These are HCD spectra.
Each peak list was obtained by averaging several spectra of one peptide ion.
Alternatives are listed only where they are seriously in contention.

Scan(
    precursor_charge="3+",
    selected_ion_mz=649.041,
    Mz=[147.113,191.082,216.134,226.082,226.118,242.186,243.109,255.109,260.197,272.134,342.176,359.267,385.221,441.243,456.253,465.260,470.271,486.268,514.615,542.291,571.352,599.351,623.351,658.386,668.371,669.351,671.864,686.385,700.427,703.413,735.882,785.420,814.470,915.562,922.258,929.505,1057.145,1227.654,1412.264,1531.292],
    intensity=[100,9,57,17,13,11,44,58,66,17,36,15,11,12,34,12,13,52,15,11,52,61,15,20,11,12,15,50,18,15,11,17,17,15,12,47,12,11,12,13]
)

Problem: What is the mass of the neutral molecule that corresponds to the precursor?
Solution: 1944.101 Da [(m/z − 1.00728) × 3].

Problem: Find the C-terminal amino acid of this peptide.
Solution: Lysine [K].

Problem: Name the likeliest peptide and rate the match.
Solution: DRLTISKDTSKNQVVLK (99%)

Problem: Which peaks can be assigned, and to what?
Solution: y1 147.113, y2 260.197, y3 359.267, y6 700.427, y8 915.562, b2 272.134, b3 385.221, b4 486.268, b5 599.351, b6 686.385, b7 814.470, b8 929.505, b8²⁺ 465.260, b11²⁺ 623.351, y2-H2O 242.186, b2-NH3 255.109, b6-H2O 668.371, b6-NH3 669.351, b8-H2O²⁺ 456.253, b11-H2O 1227.654, b13-NH3²⁺ 735.882, b14-NH3²⁺ 785.420, a5 571.352, a6 658.386, int(SK) 216.134, int(NQ) 243.109, int(NQV) 342.176, int(NQVV) 441.243, int(KNQV) 470.271